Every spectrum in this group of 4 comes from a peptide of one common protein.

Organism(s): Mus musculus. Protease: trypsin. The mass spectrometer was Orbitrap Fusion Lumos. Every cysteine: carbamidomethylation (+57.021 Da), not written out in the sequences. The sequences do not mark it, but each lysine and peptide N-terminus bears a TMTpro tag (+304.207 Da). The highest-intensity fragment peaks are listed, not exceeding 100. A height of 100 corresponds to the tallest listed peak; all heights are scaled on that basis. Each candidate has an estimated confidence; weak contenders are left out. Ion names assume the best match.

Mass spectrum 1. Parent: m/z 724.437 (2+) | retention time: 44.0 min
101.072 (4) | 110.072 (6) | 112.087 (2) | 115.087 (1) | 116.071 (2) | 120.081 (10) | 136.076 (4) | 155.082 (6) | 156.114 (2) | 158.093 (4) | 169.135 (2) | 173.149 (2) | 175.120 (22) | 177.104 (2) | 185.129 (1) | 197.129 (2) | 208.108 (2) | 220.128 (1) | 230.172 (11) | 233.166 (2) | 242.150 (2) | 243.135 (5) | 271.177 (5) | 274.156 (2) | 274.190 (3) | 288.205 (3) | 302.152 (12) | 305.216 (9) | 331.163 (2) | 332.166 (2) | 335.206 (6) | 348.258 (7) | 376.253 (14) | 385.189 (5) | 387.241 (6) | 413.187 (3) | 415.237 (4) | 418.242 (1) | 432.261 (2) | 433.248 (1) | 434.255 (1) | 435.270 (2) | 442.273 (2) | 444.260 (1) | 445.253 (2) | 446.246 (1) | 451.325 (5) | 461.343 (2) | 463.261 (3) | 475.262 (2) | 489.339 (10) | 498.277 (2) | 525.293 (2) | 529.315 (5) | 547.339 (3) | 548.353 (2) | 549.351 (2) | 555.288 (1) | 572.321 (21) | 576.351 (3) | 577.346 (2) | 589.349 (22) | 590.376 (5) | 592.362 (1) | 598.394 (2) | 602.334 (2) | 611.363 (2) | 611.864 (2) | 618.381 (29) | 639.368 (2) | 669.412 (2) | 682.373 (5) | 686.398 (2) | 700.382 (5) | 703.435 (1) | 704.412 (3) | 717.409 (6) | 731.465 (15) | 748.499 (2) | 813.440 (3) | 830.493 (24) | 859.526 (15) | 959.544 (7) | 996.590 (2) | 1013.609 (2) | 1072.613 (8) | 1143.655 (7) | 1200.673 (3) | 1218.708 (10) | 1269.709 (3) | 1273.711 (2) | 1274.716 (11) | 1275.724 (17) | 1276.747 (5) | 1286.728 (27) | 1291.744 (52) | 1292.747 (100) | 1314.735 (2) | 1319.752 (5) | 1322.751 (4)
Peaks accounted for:
* 175.120 = y1+ +R
* 288.205 = y2+ +I
* 435.270 = y3+ +F
* 589.349 = y5+ +PG
* 717.409 = y6+ +Q
* 830.493 = y7+ +I
* 959.544 = y8+ +E
* 1072.613 = y9+ +L
* 376.253 = b1+ +A
* 489.339 = b2+ +L
* 618.381 = b3+ +E
* 731.465 = b4+ +I
* 859.526 = b5+ +Q
* 1013.609 = b7+ +PG
* 158.093 = y1-NH3+
* 271.177 = y2-NH3+
* 572.321 = y5-NH3+
* 700.382 = y6-NH3+
* 348.258 = a1+
* 461.343 = a2+
* 302.152 = internal PGF
* 415.237 = internal PGFI
* 101.072 = imm. Q
* 112.087 = imm. R-NH3
* 120.081 = imm. F
* 305.216 = tag ion
Shortlist: {"ALEIQPGFIR": "very strong, 99%"}

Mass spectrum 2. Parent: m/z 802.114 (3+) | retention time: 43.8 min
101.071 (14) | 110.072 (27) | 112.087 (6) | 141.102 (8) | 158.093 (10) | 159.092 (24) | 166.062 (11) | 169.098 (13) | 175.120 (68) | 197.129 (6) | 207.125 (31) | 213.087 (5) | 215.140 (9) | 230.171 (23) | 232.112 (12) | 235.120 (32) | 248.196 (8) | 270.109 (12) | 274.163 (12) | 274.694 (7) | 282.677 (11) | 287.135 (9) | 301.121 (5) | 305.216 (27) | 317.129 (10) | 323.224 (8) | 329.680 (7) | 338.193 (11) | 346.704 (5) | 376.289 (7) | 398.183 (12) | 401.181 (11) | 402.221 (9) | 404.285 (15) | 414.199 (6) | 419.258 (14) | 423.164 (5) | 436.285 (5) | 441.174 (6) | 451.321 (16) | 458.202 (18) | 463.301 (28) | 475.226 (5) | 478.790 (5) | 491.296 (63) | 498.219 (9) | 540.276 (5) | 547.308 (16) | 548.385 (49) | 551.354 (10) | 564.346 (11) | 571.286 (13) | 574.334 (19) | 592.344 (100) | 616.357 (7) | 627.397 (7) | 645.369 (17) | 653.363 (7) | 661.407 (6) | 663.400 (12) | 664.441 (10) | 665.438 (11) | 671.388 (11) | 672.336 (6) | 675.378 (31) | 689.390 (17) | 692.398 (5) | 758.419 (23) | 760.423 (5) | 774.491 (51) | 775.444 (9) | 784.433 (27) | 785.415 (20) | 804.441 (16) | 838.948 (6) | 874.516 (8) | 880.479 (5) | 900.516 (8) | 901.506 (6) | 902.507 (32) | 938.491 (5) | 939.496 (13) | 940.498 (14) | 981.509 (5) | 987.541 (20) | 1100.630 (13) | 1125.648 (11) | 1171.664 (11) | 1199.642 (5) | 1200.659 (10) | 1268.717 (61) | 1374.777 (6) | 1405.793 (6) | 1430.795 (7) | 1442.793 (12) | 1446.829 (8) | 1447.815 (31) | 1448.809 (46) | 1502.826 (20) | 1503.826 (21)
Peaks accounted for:
* 175.120 = y1+ +R
* 616.357 = y5+
* 900.516 = y8+ +GNI
* 987.541 = y9+ +S
* 1100.630 = y10+ +I
* 1171.664 = y11+ +A
* 1268.717 = y12+ +P
* 1405.793 = y13+ +H
* 1502.826 = y14+ +P
* 419.258 = b1+ +N
* 675.378 = b3+ +QQ
* 902.507 = b5+ +QV
* 158.093 = y1-NH3+
* 785.415 = b4-H2O+
* 874.516 = a5+
* 540.276 = internal PAISGN
* 101.071 = imm. Q
* 110.072 = imm. H
* 112.087 = imm. R-NH3
* 159.092 = imm. W
* 305.216 = tag ion
* 1503.826 = y14+ iso1
Shortlist: {"NQQQVPHPAISGNIWAALR": "very strong, 99%"}

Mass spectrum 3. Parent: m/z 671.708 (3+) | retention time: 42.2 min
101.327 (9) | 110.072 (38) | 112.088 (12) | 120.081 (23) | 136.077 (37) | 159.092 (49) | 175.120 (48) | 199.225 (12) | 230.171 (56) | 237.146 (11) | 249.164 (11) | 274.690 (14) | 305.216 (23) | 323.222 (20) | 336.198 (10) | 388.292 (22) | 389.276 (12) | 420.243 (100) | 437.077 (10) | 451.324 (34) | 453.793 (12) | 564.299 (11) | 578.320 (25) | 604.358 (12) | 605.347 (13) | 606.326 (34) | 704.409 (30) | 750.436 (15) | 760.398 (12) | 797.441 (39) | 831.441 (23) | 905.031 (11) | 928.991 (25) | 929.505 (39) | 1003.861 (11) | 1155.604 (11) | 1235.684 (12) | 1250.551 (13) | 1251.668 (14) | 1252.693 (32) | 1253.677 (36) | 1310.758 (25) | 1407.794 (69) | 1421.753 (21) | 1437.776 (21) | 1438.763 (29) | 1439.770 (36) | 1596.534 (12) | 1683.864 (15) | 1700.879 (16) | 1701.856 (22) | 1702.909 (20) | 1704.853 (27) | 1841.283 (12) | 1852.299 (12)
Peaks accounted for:
* 175.120 = y1+ +R
* 389.276 = y4++ +GLK
* 453.793 = y5++ +E
* 1310.758 = y9+
* 1407.794 = y10+ +P
* 704.409 = y10++
* 797.441 = y11++ +W
* 420.243 = b1+ +D
* 606.326 = b2+ +W
* 760.398 = b4+ +PG
* 831.441 = b5+ +A
* 1235.684 = y8-H2O+
* 578.320 = a2+
* 112.088 = imm. R-NH3
* 120.081 = imm. F
* 159.092 = imm. W
* 305.216 = tag ion
Shortlist: {"DWPGAFEEGLKR": "very strong, 99%"}

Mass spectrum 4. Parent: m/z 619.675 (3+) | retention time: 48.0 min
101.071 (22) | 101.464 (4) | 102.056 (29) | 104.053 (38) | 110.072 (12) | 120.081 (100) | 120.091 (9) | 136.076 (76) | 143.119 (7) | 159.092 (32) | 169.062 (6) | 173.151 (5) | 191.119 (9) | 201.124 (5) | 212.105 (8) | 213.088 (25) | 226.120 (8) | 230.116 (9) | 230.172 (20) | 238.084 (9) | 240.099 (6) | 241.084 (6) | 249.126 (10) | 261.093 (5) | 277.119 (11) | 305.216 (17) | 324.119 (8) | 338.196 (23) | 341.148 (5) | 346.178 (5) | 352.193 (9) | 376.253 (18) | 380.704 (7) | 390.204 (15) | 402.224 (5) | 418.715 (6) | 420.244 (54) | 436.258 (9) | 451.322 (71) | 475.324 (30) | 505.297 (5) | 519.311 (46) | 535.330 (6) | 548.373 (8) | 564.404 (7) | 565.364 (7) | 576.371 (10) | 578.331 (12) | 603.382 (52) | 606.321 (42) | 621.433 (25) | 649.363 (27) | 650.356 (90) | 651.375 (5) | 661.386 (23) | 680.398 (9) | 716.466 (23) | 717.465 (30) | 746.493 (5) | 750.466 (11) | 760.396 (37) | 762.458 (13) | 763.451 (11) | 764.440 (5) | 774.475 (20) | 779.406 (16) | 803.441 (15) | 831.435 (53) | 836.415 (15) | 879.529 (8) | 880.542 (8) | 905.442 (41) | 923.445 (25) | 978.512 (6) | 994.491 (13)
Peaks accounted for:
* 451.322 = y1+ +K
* 564.404 = y2+ +L
* 621.433 = y3+ +G
* 750.466 = y4+ +E
* 420.244 = b1+ +D
* 606.321 = b2+ +W
* 760.396 = b4+ +PG
* 831.435 = b5+ +A
* 978.512 = b6+ +F
* 578.331 = a2+
* 803.441 = a5+
* 226.120 = internal PGA
* 102.056 = imm. E
* 120.081 = imm. F
* 159.092 = imm. W
* 305.216 = tag ion
Shortlist: {"DWPGAFEEGLK": "very strong, 99%"}

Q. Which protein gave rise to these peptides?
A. PEX5-related protein (Pex5l, Q8C437).

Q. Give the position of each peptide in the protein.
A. DWPGAFEEGLK (266-276), DWPGAFEEGLKR (266-277), ALEIQPGFIR (475-484), NQQQVPHPAISGNIWAALR (518-536).

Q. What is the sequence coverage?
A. Together they cover 41 out of 567 residues (7%).